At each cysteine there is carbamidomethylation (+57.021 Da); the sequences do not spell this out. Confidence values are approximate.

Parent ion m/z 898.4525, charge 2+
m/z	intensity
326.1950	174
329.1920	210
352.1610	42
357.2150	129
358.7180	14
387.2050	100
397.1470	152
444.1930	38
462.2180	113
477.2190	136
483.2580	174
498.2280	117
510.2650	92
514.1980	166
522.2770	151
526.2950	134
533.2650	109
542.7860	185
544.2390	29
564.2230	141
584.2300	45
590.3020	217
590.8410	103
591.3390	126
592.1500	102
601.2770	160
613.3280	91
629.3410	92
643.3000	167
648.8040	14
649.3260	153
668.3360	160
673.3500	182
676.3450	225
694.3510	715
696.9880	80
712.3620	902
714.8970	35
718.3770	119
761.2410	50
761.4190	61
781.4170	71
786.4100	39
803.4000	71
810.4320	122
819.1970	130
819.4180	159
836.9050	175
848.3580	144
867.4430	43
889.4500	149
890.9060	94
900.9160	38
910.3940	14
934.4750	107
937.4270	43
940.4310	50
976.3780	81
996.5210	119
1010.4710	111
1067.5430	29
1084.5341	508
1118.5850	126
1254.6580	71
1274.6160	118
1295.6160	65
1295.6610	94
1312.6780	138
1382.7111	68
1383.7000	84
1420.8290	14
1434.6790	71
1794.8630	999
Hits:
1. GTAPSAGGLPPSSSGATAGPR | probable, 90%
Mods: none
Formula: C74H122N24O28
Monoisotopic mass: 1794.8860 Da
Error: +2.5 ppm
Bond coverage: 8 of 20
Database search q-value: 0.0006
Precursor neutral mass: 1794.890 Da
Marked peaks:
712.3620 b9
694.3510 b9-H2O
1084.5341 y12
590.3020 y13-H2O^2
329.1920 y3
483.2580 y5-H2O
819.4180 y19^2
889.4500 prec-H2O^2
629.3410 y7
803.4000 y9
1254.6580 y14
1382.7111 y16
1295.6160 b16

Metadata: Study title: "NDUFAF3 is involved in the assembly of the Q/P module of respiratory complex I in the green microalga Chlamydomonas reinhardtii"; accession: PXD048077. Origin (species): Chlamydomonas reinhardtii. Experimental condition: material: purified mitochondria; extract: immunoprecipitation eluate. The proteins had been digested by trypsin. Tandem mass spectra were obtained on Q Exactive.